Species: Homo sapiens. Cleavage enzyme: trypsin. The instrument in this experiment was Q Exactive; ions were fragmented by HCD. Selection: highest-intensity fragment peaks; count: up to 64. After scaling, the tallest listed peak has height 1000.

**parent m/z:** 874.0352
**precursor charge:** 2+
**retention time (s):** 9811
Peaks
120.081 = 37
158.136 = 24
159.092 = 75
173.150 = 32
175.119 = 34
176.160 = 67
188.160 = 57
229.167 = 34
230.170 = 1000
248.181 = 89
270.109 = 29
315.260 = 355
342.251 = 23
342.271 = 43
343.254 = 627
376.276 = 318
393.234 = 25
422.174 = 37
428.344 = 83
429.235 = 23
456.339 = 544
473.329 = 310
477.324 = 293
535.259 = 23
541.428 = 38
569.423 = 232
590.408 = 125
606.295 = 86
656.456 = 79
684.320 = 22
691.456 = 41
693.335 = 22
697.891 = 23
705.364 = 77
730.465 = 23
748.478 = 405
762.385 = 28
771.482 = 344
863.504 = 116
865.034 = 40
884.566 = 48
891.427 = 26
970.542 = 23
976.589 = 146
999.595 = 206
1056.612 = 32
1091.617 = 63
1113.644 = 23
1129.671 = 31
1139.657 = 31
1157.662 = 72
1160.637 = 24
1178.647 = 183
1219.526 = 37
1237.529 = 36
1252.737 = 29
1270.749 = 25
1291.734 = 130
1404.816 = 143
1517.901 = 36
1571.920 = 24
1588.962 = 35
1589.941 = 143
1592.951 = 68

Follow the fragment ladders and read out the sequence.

Precursor: m/z 874.0352; charge: 2+; neutral mass: 1746.056 Da.

The y series goes from the C-terminus, and its starting value is water plus a proton (19.018):
y1 376.276: +357.258 = K(+229.16)
y2 477.324: +101.048 = T
y3 590.408: +113.084 = L/I
y4 691.456: +101.048 = T
y5 748.478: +57.022 = G
y6 863.504: +115.026 = D
y7 976.589: +113.085 = L/I
y8 1091.617: +115.028 = D
y9 1178.647: +87.030 = S
y10 1291.734: +113.087 = L/I
y11 1404.816: +113.082 = L/I
From: last y ion; to: whole peptide (MH+); difference: 342.25 = L/I with the terminal +229.16

Series: b; read from: N-terminus; start: a proton (1.007):
b1 343.254: +342.247 = L/I with the terminal +229.16
b2 456.339: +113.085 = L/I
b3 569.423: +113.084 = L/I
b4 656.456: +87.033 = S
b5 771.482: +115.026 = D
b6 884.566: +113.084 = L/I
b7 999.595: +115.029 = D
b8 1056.612: +57.017 = G
b9 1157.662: +101.050 = T
b10 1270.749: +113.087 = L/I
(MH+ - H2O) less the final b ion: 458.30 = possibly K(+229.16) + T (order not shown)

The matching sequence is (+229.16)-IIISDIDGTITK(+229.16), which has a calculated mass of 1746.054 Da. The ladders do not distinguish L from I.

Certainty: very high, 99%
Labelled peaks:
mz,ion
376.28,y1 +K(+229.16)
477.32,y2 +T
590.41,y3 +I
691.46,y4 +T
748.48,y5 +G
863.50,y6 +D
976.59,y7 +I
1091.62,y8 +D
1178.65,y9 +S
1291.73,y10 +I
1404.82,y11 +I
343.25,b1 +(+229.16)-I
456.34,b2 +I
569.42,b3 +I
656.46,b4 +S
771.48,b5 +D
884.57,b6 +I
999.60,b7 +D
1056.61,b8 +G
1157.66,b9 +T
1270.75,b10 +I
730.47,y5-H2O
1160.64,y9-H2O
1139.66,b9-H2O
1252.74,b10-H2O
315.26,a1
428.34,a2
541.43,a3
1129.67,a9
865.03,parent-H2O²⁺
429.24,internal IISD
230.17,intact tag